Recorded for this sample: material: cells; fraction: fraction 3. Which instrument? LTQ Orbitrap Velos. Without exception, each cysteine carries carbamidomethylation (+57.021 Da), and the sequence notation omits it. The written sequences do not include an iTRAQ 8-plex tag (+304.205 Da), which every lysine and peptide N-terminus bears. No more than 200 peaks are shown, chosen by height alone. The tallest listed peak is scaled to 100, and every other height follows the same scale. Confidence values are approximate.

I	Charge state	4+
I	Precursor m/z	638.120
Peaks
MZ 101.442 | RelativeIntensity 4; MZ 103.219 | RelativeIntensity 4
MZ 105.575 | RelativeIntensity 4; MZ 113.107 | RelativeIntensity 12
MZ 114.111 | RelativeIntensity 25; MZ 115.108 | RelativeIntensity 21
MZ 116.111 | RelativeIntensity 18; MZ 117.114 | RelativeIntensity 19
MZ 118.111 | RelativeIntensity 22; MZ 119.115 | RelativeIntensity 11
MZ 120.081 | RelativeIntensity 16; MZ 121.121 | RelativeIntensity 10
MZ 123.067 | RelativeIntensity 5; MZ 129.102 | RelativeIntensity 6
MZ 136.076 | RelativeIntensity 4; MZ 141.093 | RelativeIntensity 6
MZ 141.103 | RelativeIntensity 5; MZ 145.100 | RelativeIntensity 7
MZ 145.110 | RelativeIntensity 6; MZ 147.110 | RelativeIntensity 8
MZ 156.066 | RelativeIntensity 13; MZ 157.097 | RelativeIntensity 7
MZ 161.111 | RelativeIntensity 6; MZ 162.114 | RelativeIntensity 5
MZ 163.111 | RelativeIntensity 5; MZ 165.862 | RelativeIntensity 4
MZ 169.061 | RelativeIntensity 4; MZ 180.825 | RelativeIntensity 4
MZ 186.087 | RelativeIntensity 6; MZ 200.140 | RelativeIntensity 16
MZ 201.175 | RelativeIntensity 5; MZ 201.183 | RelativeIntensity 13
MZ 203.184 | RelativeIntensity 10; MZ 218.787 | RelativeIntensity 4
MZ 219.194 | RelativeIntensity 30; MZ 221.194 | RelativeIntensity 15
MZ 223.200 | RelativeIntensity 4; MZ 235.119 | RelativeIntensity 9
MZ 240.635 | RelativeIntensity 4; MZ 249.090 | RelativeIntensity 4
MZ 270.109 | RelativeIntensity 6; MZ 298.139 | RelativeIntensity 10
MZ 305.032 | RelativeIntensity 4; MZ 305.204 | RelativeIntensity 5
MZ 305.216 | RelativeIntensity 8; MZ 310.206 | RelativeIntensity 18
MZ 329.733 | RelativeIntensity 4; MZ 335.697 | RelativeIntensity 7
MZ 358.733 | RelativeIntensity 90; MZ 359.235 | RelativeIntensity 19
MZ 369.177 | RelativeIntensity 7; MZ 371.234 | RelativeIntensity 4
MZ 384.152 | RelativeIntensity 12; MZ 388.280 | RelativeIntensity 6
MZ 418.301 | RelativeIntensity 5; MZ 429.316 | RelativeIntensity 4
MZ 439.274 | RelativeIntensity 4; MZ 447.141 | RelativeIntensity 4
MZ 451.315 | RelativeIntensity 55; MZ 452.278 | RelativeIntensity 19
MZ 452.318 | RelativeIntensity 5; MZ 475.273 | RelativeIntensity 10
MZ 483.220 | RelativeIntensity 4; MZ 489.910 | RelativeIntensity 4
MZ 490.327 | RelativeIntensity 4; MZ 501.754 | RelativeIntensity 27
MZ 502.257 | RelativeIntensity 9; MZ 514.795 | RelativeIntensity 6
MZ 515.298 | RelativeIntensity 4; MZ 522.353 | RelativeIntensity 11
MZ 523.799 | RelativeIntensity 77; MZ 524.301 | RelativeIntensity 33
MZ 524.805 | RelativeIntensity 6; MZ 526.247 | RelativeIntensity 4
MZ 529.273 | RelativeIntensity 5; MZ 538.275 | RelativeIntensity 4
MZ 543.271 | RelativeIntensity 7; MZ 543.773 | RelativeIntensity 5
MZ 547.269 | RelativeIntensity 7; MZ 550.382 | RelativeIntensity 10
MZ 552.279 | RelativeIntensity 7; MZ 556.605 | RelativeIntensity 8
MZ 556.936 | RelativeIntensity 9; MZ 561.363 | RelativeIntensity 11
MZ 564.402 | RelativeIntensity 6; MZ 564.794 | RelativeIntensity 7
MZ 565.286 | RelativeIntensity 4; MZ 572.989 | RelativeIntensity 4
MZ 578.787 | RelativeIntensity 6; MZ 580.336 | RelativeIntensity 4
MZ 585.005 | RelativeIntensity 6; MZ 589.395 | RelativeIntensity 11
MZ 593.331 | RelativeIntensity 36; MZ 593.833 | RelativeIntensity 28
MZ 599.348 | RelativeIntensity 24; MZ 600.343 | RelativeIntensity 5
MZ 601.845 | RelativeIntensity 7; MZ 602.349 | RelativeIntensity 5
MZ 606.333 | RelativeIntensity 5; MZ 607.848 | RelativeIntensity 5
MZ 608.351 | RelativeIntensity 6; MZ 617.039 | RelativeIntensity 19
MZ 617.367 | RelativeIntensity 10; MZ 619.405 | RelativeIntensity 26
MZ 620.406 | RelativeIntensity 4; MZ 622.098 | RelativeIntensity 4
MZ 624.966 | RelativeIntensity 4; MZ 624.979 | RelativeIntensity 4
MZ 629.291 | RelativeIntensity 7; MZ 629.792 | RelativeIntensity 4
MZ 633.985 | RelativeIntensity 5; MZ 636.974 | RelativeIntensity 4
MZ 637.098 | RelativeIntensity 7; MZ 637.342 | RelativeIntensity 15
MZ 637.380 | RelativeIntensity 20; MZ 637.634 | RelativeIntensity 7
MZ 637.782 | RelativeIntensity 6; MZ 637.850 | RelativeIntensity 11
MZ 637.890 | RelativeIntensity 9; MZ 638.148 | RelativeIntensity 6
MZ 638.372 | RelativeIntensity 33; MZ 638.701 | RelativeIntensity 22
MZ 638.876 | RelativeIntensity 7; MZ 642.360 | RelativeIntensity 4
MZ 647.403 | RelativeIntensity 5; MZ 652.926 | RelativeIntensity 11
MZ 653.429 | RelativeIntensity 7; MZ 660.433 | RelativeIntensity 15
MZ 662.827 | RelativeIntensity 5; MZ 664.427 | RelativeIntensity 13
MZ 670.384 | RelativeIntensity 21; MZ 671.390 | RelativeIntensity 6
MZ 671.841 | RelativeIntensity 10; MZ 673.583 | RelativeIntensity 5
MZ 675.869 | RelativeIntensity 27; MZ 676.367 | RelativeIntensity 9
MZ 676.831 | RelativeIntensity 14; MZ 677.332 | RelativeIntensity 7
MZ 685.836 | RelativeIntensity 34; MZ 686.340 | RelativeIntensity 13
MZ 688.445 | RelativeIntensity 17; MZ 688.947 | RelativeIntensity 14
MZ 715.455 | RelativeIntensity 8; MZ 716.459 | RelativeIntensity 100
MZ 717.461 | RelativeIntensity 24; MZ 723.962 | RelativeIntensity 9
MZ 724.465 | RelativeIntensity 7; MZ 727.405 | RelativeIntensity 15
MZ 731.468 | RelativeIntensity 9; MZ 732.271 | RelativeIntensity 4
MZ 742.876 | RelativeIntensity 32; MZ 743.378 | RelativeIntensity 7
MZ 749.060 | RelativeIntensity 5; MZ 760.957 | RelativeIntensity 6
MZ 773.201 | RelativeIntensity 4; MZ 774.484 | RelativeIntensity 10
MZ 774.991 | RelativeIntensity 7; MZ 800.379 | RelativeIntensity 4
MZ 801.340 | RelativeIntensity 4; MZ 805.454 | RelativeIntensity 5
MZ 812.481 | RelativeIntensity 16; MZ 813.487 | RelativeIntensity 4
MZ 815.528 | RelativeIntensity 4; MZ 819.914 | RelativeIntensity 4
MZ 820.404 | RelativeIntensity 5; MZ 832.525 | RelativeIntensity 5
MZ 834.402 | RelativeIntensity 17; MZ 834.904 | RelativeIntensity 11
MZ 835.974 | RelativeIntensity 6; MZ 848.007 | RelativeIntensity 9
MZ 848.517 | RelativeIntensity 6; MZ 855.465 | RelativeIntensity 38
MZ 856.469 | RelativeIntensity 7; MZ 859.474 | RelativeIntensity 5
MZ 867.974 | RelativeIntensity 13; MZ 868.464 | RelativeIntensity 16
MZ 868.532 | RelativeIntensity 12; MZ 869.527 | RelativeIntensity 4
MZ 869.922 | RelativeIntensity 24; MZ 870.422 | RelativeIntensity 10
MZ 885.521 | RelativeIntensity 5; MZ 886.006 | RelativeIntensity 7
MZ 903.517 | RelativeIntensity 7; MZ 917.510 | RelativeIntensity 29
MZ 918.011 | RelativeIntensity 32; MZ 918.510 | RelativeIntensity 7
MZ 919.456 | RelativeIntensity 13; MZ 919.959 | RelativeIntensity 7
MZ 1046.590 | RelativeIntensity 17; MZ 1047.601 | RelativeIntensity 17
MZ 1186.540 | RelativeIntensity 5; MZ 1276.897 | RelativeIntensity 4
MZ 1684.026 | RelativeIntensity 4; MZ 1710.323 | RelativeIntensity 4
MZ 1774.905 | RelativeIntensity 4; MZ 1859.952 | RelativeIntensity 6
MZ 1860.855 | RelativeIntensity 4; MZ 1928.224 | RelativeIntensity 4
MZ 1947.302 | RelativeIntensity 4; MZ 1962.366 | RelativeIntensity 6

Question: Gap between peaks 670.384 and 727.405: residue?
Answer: The residue mass of glycine (G) is 57.021, which matches the gap of 57.021.

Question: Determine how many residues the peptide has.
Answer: It has 16 residues.

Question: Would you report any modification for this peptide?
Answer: Yes. Present: oxidation on M6.

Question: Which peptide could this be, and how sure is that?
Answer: FFAGQM(ox)TAAGKVPPAK - high, 99%

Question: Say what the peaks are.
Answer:
* 451.315 = y1
* 522.353 = y2
* 619.405 = y3
* 310.206 = y3^2+
* 716.459 = y4
* 358.733 = y4^2+
* 815.528 = y5
* 652.926 = y7^2+
* 688.445 = y8^2+
* 723.962 = y9^2+
* 774.484 = y10^2+
* 848.007 = y11^2+
* 608.351 = y12^3+
* 452.278 = b1
* 599.348 = b2
* 670.384 = b3
* 727.405 = b4
* 855.465 = b5
* 867.974 = b11^2+
* 917.510 = b12^2+
* 715.455 = y9-NH3^2+
* 903.517 = y12-NH3^2+
* 561.363 = int(AGK)
* 589.395 = int(GKV)
* 660.433 = int(AGKV)
* 305.216 = cleaved tag
* 113.107 = tag reporter
* 114.111 = tag reporter
* 115.108 = tag reporter
* 116.111 = tag reporter
* 117.114 = tag reporter
* 118.111 = tag reporter
* 119.115 = tag reporter
* 121.121 = tag reporter
* 359.235 = y4^2+ 13C
* 452.318 = y1 13C
* 600.343 = b2 13C
* 620.406 = y3 13C
* 653.429 = y7^2+ 13C
* 671.390 = b3 13C
* 688.947 = y8^2+ 13C
* 717.461 = y4 13C
* 724.465 = y9^2+ 13C
* 774.991 = y10^2+ 13C
* 848.517 = y11^2+ 13C
* 856.469 = b5 13C
* 868.464 = b11^2+ 13C
* 918.011 = b12^2+ 13C
* 918.510 = b12^2+ 13C2

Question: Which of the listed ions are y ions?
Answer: y1, y2, y3, y4, y5, y7, y8, y9, y10, y11 and y12.